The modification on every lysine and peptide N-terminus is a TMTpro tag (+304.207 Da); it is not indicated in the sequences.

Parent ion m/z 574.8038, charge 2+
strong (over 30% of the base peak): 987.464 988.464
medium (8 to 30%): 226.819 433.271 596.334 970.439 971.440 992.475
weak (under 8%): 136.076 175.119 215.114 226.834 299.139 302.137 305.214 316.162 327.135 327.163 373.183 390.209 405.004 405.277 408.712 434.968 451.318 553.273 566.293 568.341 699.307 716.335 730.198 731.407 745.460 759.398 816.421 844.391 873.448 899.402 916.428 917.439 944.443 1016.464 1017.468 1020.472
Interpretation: QYYGTGR (almost certain)
Modified residues: only the fixed ones
Formula: C45[13C]7H78N12[15N]2O15
Intensity explained: 22%
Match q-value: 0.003
Observed mass: 1147.593 Da
Residues the ladder does not order: T5-G6
Ions assigned:
m/z 175.119: y1
m/z 390.209: y4
m/z 553.273: y5
m/z 716.335: y6
m/z 433.271: b1
m/z 596.334: b2
m/z 759.398: b3
m/z 816.421: b4
m/z 215.114: y2-NH3
m/z 316.162: y3-NH3
m/z 373.183: y4-NH3
m/z 699.307: y6-NH3
m/z 405.277: a1
m/z 568.341: a2
m/z 731.407: a3
m/z 566.293: precursor-NH3²⁺
m/z 136.076: imm Y
m/z 305.214: tag ion

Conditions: Cleavage enzyme: trypsin. Tandem mass spectra were obtained on Orbitrap Fusion Lumos.